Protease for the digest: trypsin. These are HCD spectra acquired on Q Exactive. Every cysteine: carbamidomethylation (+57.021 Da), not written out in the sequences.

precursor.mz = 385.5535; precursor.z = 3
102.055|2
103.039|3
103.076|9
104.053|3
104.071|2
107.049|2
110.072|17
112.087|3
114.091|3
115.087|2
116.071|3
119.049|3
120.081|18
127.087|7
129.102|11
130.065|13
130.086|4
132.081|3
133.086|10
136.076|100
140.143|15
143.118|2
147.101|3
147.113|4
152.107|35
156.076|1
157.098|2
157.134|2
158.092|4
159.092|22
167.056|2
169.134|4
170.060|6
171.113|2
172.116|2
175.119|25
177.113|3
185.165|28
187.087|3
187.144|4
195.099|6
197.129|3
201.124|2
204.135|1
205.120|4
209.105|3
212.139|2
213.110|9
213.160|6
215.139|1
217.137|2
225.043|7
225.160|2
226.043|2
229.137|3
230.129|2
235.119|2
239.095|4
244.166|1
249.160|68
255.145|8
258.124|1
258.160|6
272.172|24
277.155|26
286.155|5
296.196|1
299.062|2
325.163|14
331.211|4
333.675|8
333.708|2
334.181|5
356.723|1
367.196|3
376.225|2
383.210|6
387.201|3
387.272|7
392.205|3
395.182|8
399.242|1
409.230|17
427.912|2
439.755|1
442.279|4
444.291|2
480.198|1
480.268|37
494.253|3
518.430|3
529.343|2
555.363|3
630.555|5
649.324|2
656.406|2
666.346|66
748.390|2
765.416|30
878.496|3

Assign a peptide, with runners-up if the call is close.
IYLVWAHPR
Confidence: very strong

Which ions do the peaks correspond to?
175.12: y1+; 272.17: y2+; 409.23: y3+; 205.12: y3++; 480.27: y4+; 666.35: y5+; 333.68: y5++; 765.42: y6+; 383.21: y6++; 878.50: y7+; 439.76: y7++; 277.16: b2+; 158.09: y1-NH3+; 255.15: y2-NH3+; 392.21: y3-NH3+; 649.32: y5-NH3+; 325.16: y5-NH3++; 748.39: y6-NH3+; 249.16: a2+; 185.17: int(LV-CO); 209.11: int(AH); 213.16: int(LV); 230.13: int(WA-CO); 235.12: int(HP); 258.12: int(WA); 258.16: int(VW-CO); 286.16: int(VW); 376.23: int(YLV); 395.18: int(WAH); 399.24: int(LVW); 494.25: int(VWAH); 110.07: Imm-H; 112.09: Imm-R-NH3; 136.08: Imm-Y; 159.09: Imm-W